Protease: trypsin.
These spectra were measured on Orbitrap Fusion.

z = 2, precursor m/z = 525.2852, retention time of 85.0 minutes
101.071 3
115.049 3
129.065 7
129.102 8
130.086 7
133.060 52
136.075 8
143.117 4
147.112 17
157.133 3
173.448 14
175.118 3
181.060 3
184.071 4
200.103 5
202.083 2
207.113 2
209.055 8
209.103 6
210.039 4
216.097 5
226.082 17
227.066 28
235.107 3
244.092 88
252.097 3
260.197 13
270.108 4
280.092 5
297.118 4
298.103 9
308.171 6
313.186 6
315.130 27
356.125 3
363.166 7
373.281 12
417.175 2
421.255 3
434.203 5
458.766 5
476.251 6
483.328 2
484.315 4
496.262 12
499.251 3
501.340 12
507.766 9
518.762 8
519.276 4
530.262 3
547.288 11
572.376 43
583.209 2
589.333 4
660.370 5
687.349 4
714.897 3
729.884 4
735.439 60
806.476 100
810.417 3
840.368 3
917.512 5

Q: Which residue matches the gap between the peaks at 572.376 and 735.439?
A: The difference is 163.063, which corresponds to tyrosine (Y), residue mass 163.063.

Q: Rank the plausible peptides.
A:
  DQAYAQLLK - almost certain, 99%

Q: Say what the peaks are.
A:
mz,ion
806.476,y7+
244.092,b2+
735.439,y6+
572.376,y5+
227.066,b2-NH3+
315.130,b3+
147.112,y1+
226.082,b2-H2O+
260.197,y2+
373.281,y3+
501.340,y4+
298.103,b3-NH3+
136.075,immonium Y
129.102,y1-H2O+
363.166,QAY internal
130.086,y1-NH3+
476.251,YAQL internal
313.186,AQL internal
200.103,QA internal
216.097,a2+
917.512,y8-NH3+
434.203,QAYA internal
484.315,y4-NH3+
297.118,b3-H2O+
235.107,AY internal
101.071,immonium Q
207.113,AY-CO internal
483.328,y4-H2O+

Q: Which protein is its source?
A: Sugar phosphate isomerase/epimerase (ABID13_003335, A0A3E2V5I6, Enterocloster citroniae), residues 125 to 133 (not unique: other genes encoding it, 1).

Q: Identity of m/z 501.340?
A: The identity of the m/z 501.340 peak is y4+: the last 4 residues (QLLK), charge 1+.